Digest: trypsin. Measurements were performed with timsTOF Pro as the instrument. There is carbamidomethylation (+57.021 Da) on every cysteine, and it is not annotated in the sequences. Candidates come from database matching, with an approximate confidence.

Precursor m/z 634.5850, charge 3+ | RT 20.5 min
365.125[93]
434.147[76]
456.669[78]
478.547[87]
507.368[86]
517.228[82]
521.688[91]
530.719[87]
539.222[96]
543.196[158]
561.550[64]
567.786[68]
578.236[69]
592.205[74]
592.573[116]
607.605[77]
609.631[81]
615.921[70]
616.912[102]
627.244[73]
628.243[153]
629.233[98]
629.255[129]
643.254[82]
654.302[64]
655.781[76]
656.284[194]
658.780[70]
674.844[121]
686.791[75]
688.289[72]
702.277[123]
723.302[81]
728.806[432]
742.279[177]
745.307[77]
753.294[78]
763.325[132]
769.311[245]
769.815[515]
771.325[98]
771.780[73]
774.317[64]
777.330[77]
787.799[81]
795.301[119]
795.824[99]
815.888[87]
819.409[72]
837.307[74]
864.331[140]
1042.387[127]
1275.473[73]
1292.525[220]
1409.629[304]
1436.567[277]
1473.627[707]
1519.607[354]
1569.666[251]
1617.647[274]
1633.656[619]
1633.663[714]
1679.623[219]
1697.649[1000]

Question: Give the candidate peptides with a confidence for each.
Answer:
1. GFCTGSHINADDGM(+15.99)EM(+15.99)K (prob. 99%)

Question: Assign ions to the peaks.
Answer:
365.125 b3
521.688 y9++
578.236 y10++
592.205 b6-H2O
627.244 y5
629.255 b12-H2O++
742.279 y6
769.311 y14++
864.331 y8-CH4SO
1042.387 y9
1275.473 y11-NH3
1292.525 y11
1436.567 y13
1473.627 y14-CH4SO
1519.607 y14-H2O
1633.656 y15-CH4SO
1679.623 y15-H2O
1697.649 y15

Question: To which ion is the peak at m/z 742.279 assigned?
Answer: m/z 742.279: y6, the last 6 residues (DGMEMK), charge 1+.

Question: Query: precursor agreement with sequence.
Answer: Using the theoretical m/z of 634.5869, one obtains an error of -3.1 ppm.